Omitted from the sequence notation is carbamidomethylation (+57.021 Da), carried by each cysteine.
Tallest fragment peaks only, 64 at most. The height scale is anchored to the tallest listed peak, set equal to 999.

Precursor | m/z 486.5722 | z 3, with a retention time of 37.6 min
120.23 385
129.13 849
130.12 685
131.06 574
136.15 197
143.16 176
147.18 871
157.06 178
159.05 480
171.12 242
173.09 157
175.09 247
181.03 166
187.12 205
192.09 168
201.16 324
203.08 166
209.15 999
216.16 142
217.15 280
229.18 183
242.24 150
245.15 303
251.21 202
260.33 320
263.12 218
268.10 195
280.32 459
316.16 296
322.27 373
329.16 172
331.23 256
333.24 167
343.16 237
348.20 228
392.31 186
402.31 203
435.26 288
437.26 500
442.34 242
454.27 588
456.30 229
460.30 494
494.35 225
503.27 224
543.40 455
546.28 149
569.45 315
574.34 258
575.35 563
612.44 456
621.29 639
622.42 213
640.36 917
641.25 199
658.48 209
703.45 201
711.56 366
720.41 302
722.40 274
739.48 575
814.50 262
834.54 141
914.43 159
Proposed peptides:
#1 AHLDQGNFDEALK (0.99)
Chemical formula: C63H96N18O22 | Calculated mass: 1456.6947 Da | Precursor mass error: +0.1 ppm | Cleavages seen: 9 of 12 | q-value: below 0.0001 | From protein: Thioredoxin (MSMEI_4791, I7GED5) | Order not fixed by the main ion series: A1-H2, Q5-N7
Annotation: imm(F) at 120.23; y1-H2O at 129.13; y1 at 147.18; b2 at 209.15; y2-H2O at 242.24; y2 at 260.33; b3 at 322.27; y3 at 331.23; b4 at 437.26; b8^2+ or y4-H2O at 442.34; y4 at 460.30; y5 at 575.35; y6 at 722.40

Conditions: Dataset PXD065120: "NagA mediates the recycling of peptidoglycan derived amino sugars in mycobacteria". The sample was obtained from Mycolicibacterium smegmatis. Experimental condition: material: whole cells; medium: Middlebrook 7H9; time: mid-exponential phase (OD600 0.8); genotype: wild type. Protease: trypsin. Instrument used: Orbitrap Fusion. The fragment scans are low resolution (about ±0.5 m/z).